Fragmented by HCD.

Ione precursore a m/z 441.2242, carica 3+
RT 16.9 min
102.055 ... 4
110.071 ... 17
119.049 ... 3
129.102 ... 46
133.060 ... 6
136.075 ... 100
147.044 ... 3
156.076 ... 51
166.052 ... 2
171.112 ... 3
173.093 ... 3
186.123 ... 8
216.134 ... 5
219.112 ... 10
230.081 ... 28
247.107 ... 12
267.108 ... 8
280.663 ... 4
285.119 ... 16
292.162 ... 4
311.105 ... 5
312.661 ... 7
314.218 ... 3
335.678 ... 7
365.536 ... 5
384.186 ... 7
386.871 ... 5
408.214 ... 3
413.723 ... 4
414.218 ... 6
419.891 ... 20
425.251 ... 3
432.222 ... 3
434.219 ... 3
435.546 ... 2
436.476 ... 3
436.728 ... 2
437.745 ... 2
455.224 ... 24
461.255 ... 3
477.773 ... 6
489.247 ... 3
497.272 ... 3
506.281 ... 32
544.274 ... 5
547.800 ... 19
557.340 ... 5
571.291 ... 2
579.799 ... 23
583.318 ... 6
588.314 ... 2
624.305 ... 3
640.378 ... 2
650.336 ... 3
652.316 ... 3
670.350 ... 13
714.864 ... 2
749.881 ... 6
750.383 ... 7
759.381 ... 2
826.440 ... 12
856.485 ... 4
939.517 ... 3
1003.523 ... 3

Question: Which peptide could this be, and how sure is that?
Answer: YM(ox)GKGVSKAVEH - 99%

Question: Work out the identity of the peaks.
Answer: y1 = 156.076; y2 = 285.119; y3 = 384.186; y4 = 455.224; y5 = 583.318; y5++ = 292.162; y6 = 670.350; y6++ = 335.678; y8 = 826.440; y8++ = 413.723; y9++ = 477.773; y10++ = 506.281; y11++ = 579.799; y11+++ = 386.871; b2 = 311.105; b6 = 652.316; b8++ = 434.219; y2-H2O = 267.108; y4-H2O++ = 219.112; y10-H2O++ = 497.272; y11-CH4SO++ = 547.800; y11-NH3++ = 571.291; b2-CH4SO = 247.107; b4-CH4SO = 432.222; b5-CH4SO = 489.247; b6-CH4SO = 588.314; precursor-CH4SO+++ = 419.891; precursor-NH3+++ = 435.546; AV internal = 171.112; GK internal = 186.123; SK internal = 216.134; immonium E = 102.055; immonium H = 110.071; immonium Y = 136.075